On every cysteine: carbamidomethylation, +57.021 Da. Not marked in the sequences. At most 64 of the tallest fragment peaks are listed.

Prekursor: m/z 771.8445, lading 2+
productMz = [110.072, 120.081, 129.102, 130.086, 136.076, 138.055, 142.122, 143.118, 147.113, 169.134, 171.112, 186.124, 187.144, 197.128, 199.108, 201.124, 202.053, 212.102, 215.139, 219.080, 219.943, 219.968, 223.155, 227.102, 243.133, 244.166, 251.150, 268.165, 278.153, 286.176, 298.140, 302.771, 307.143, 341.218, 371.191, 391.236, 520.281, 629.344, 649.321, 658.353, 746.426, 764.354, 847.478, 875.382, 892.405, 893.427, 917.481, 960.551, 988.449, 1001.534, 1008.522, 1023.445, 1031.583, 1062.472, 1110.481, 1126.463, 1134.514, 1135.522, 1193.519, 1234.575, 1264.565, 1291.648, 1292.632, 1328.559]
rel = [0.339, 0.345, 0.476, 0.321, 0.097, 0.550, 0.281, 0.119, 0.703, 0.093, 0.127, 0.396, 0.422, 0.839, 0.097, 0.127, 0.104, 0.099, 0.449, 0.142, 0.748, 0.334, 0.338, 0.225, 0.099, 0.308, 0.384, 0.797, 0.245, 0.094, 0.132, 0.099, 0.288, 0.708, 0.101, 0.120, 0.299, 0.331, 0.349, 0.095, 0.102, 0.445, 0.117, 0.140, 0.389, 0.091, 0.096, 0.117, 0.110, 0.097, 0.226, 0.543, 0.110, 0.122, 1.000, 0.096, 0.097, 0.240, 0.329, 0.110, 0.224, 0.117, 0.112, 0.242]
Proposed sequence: LTAM(ox)SMQDEELMK (high, 99%)
Modifications: oxidation on M4
Monoisotopic mass: 1541.6776 Da
Cleavages seen: 11 of 12
Protein's organism: Drosophila melanogaster
Observed mass: 1541.674 Da
Order taken from the database: L1-T2
Peak assignments: y1-18 129.10, y1-17 130.09, y1 147.11, a2 187.14, b2-18 197.13, b2 215.14, internal-AM(ox) 219.08, internal-EL 243.13, b3-18 268.17, y2 278.15, b3 286.18, y3 391.24, y4 520.28, y5 649.32, y6 764.35, y7-17 875.38, y7 892.41, y8 1023.45, y9 1110.48, y10-64 1193.52, y11 1328.56

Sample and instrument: The sample originates from Drosophila melanogaster. Experimental condition: material: flight muscle. Protease for the digest: trypsin. Fragmentation was carried out by HCD, with Q Exactive HF as the instrument.